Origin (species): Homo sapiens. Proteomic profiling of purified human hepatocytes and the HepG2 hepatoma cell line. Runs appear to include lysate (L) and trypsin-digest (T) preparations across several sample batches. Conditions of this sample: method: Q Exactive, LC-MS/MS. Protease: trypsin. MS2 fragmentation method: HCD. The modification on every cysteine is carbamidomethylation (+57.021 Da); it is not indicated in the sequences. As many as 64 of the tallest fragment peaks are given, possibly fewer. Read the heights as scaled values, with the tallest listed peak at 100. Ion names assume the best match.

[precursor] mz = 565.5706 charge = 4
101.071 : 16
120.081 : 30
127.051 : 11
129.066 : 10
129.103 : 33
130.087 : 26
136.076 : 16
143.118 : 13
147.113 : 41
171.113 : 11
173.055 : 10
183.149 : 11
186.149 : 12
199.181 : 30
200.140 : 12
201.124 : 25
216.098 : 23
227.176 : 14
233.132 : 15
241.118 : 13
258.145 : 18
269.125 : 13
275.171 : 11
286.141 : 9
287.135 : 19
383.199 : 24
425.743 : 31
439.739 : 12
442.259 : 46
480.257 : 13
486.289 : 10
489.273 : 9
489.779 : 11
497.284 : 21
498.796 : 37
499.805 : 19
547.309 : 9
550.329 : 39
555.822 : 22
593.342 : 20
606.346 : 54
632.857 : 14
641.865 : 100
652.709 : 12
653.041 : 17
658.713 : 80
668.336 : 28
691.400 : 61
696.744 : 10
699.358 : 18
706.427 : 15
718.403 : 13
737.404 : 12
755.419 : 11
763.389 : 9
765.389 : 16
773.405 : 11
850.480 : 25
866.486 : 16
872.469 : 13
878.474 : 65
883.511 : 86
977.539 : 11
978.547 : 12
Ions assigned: 101.071 is imm. Q; 129.103 is y1-H2O; 130.087 is y1-NH3; 143.118 is int(VA-CO); 147.113 is y1; 171.113 is int(VA); 173.055 is b2; 216.098 is int(TN); 258.145 is a3; 269.125 is int(ATN-H2O); 275.171 is y2; 286.141 is b3; 287.135 is int(ATN); 439.739 is b8^2+; 442.259 is y8^2+; 480.257 is int(PREP); 489.273 is b9^2+; 489.779 is b9^2+ iso1; 498.796 is y9^2+; 547.309 is y10-NH3^2+; 555.822 is y10^2+; 593.342 is int(PREPL); 606.346 is y11^2+; 632.857 is y12-H2O^2+; 641.865 is y12^2+; 658.713 is y18^3+; 668.336 is b6; 691.400 is y13^2+; 737.404 is b14^2+; 765.389 is b7; 850.480 is a8; 866.486 is y8-NH3; 878.474 is b8; 883.511 is y8; 977.539 is b9; 978.547 is b9 iso1
Best hit: GDLPREPLVATNLPGRGQLQK [almost certain, 99%]
Mods: none
Formula: C98H167N31O30
Calculated mass: 2258.2495 Da
Matched intensity: 68%
Species: Homo sapiens